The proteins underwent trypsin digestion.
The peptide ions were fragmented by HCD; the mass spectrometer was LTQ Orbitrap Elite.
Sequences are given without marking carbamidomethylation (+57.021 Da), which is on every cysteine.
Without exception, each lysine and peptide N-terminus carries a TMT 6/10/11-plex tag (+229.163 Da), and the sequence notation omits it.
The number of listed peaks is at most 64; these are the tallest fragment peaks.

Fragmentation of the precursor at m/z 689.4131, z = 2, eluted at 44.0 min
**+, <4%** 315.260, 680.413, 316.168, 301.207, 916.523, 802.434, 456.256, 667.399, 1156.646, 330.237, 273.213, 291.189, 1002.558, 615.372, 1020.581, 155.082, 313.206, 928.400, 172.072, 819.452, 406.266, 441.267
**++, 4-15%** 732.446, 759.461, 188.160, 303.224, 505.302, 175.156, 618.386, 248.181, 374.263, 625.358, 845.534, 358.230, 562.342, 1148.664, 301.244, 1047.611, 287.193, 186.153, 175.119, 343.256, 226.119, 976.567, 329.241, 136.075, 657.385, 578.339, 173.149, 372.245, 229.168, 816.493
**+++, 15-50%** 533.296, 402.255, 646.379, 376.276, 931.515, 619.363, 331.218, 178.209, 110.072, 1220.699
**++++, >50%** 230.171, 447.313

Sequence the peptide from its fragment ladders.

The precursor's neutral mass is 1376.812 Da, given m/z 689.4131 and charge 2+.

Here is the y series, read from the C-terminus and starting from water plus a proton (19.018):
y1 376.276: +357.258 = K(+229.16)
y2 447.313: +71.037 = A
y3 562.342: +115.029 = D
y4 619.363: +57.021 = G
y5 732.446: +113.083 = L/I
y6 845.534: +113.088 = L/I
y7 976.567: +131.033 = M
y8 1047.611: +71.044 = A
Taking the last y ion from MH+ leaves 330.21 = T with the terminal +229.16

Here is the b series, read from the N-terminus and starting from a proton (1.007):
b1 331.218: +330.211 = T with the terminal +229.16
b2 402.255: +71.037 = A
b3 533.296: +131.041 = M
b4 646.379: +113.083 = L/I
b5 759.461: +113.082 = L/I
b6 816.493: +57.032 = G
b7 931.515: +115.022 = D
b8 1002.558: +71.043 = A
From the last b ion up to MH+ less water: 357.25 = K(+229.16)

TAMLLGDAK is the matched peptide, and its calculated mass is 1376.810 Da. Telling L from I takes more than these masses.

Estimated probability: 0.99
Peaks accounted for: 230.171 (tag ion), 303.224 (a1), 316.168 (AML internal), 331.218 (b1), 374.263 (a2), 376.276 (y1), 402.255 (b2), 447.313 (y2), 505.302 (a3), 533.296 (b3), 562.342 (y3), 618.386 (a4), 619.363 (y4), 646.379 (b4), 680.413 (parent-H2O++), 732.446 (y5), 759.461 (b5), 816.493 (b6), 845.534 (y6), 931.515 (b7), 976.567 (y7), 1002.558 (b8), 1047.611 (y8)